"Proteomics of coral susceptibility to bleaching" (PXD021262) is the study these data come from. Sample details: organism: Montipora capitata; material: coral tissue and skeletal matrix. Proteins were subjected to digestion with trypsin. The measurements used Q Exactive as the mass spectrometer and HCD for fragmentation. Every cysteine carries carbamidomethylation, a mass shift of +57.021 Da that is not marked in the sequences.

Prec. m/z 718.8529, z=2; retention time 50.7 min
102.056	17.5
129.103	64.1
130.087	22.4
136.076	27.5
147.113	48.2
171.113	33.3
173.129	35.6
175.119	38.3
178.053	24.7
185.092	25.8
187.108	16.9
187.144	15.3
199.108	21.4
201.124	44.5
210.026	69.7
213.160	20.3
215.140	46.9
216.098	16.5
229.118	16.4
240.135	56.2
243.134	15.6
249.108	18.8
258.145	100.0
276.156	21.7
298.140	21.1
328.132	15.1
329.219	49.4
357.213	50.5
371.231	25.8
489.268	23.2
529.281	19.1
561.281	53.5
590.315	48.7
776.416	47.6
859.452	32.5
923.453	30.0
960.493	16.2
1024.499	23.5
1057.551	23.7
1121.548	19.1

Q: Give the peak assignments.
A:
102.056,imm. E
129.103,y1-H2O
130.087,y1-NH3
147.113,y1
171.113,int(PT-CO)
173.129,a2
187.108,int(SV)
199.108,int(PT)
201.124,b2
216.098,int(TN)
229.118,int(VE)
258.145,y2-H2O
276.156,y2
298.140,b3-H2O
357.213,y3-H2O
489.268,y4
529.281,y10-CH4SO²⁺
561.281,y10²⁺
590.315,y5
776.416,y7
859.452,y8-CH4SO
923.453,y8
1024.499,y9
1057.551,y10-CH4SO
1121.548,y10

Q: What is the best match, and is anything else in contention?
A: ISDPTM[Oxidation]SVTNVEK - 99%

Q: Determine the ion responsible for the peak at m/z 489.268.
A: The annotation at m/z 489.268 is y4, which stands for the last 4 residues (NVEK), charge 1+.

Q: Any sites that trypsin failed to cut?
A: There are none.